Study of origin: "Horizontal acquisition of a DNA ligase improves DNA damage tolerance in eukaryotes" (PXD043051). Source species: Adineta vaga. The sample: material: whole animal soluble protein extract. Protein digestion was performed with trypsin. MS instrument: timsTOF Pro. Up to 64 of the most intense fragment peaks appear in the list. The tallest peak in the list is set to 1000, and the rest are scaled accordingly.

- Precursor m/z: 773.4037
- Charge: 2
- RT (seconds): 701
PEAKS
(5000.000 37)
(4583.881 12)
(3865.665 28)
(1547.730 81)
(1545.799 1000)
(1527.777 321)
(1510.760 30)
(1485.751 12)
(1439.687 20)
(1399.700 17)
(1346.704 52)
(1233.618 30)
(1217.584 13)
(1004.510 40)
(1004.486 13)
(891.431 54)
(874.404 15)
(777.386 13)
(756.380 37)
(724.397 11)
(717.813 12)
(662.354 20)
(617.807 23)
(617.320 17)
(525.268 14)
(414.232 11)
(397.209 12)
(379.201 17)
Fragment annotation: 662.354 y6, 777.386 y7, 891.431 y8, 1004.510 y9, 1233.618 y11, 617.320 y11^2, 1346.704 y12, 414.232 b4, 1399.700 b13, 874.404 y8-17, 397.209 b4-17, 525.268 b5-17, 1545.799 prec
Peptide matches:
1) QAITQLNDRNGTSK (0.99)
PTMs: none
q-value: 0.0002
Residues whose order the peaks leave open: Q1-A2, R9-S13